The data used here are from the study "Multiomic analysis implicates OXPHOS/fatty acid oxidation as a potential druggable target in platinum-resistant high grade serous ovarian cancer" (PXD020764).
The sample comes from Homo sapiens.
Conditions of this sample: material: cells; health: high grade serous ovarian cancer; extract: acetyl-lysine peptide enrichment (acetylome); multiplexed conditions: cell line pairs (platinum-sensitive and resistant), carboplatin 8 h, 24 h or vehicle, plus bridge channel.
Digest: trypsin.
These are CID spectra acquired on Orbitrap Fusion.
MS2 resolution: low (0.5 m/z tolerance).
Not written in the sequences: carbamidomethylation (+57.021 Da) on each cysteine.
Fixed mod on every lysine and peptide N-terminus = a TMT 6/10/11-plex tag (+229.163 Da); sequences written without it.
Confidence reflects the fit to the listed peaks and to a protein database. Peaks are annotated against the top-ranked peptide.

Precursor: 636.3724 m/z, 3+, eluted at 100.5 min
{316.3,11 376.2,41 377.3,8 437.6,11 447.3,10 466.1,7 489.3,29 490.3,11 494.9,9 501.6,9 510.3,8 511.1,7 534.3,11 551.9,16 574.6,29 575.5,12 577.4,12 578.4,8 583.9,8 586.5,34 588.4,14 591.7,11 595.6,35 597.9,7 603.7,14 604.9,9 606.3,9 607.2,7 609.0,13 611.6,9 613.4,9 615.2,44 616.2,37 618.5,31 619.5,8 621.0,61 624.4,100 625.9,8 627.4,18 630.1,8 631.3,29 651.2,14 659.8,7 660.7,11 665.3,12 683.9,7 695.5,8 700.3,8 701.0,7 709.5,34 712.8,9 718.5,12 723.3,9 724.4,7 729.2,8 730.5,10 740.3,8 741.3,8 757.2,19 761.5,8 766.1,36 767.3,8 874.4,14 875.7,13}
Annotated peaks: 376.2: y1; 447.3: y2; 534.3: y3; 631.3: y4; 718.5: y5; 761.5: b5; 874.4: b6; 494.9: b8^2+; 551.9: b9^2+; 595.6: b10^2+; 700.3: y5-H2O; 586.5: b10-H2O^2+; 377.3: y1 M+1
Leading candidate: YLLAALGGNSSPSAK (confidence 90%)
Modifications: only the fixed ones | Elemental formula: C80[13C]8H145N19[15N]2O25 | Calculated monoisotopic mass: 1906.0930 Da | Share of listed intensity explained: 22% | Backbone bonds with an ion: 9 of 14 | Taxon: Homo sapiens | Order not shown by the fragments: Y1-A5